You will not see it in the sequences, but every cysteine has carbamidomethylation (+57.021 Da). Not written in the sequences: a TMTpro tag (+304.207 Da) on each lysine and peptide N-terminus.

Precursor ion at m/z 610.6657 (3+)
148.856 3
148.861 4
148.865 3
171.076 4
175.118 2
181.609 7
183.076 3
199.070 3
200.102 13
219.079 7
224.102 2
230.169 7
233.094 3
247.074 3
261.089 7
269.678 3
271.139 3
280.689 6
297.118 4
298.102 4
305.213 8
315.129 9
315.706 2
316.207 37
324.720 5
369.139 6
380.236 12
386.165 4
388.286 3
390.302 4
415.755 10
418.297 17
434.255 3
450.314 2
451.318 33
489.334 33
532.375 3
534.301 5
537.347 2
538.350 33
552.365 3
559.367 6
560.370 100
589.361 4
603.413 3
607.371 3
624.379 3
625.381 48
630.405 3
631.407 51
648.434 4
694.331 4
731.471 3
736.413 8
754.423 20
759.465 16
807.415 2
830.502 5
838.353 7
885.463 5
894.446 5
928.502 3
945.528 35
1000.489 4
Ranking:
#1 LAAAQADMESSK (99%)
Calculated monoisotopic mass: 1828.9850 Da
Mass error: -5.3 ppm
Share of listed intensity explained: 73%
Bonds covered: 11 of 11
Protein: Guanylate kinase (GUK1, Q16774)
Position in protein: 149-160
Observed mass: 1828.975 Da
What each peak is: 560.370 -> b3, 631.407 -> b4, 625.381 -> y3, 945.528 -> b7, 451.318 -> y1, 538.350 -> y2, 489.334 -> b2, 754.423 -> y4, 418.297 -> b1, 759.465 -> b5, 200.102 -> internal-AQ, 315.129 -> internal-QAD, 736.413 -> y4-H2O, 305.213 -> tag ion, 261.089 -> internal-ME, 219.079 -> internal-DM-CO, 885.463 -> y5, 830.502 -> b6, 1000.489 -> y6, 386.165 -> internal-AQAD, 390.302 -> a1, 607.371 -> y3-H2O, 731.471 -> a5, 532.375 -> a3, 247.074 -> internal-DM, 603.413 -> a4, 233.094 -> internal-ME-CO, 269.678 -> y2++, 928.502 -> b7-NH3, 271.139 -> internal-AAQ

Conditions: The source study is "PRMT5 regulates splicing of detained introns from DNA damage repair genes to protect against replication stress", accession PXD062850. The sample was obtained from Homo sapiens. Digestion: trypsin. Recorded with HCD fragmentation (instrument: Orbitrap Eclipse).